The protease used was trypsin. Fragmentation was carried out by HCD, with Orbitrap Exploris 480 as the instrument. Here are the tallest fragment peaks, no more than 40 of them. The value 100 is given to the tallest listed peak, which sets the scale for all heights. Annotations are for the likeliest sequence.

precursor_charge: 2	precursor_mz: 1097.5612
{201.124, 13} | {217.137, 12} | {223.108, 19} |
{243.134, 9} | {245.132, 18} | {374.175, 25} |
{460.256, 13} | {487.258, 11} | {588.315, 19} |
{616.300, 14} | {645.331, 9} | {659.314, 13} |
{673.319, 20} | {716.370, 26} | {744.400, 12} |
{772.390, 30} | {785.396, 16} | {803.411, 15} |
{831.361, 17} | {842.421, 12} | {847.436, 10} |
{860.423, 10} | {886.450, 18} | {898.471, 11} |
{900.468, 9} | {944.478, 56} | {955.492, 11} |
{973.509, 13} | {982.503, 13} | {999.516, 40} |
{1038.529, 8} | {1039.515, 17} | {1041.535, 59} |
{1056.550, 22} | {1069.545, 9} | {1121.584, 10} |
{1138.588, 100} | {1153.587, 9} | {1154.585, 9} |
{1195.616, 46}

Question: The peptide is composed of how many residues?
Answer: A total of 21 residues.

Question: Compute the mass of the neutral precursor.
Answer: The neutral mass is 2193.108 Da, from (m/z − 1.00728) × 2.

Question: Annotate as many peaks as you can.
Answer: 201.124 [SL internal], 217.137 [a2], 223.108 [y2], 243.134 [LE internal], 245.132 [b2], 374.175 [b3], 460.256 [PPPPA internal], 487.258 [b4], 588.315 [PPPPAQ internal], 616.300 [b5], 645.331 [a6], 673.319 [b6], 744.400 [a7], 772.390 [b7], 847.436 [y8], 944.478 [y9], 982.503 [b9-NH3], 999.516 [b9], 1038.529 [b10-H2O], 1039.515 [b10-NH3], 1041.535 [y10], 1056.550 [b10], 1138.588 [y11], 1153.587 [b11], 1154.585 [b11 M+1], 1195.616 [y12]

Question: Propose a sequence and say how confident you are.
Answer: MLELEGVNLGPPPPAQQSLGF
How sure: near certain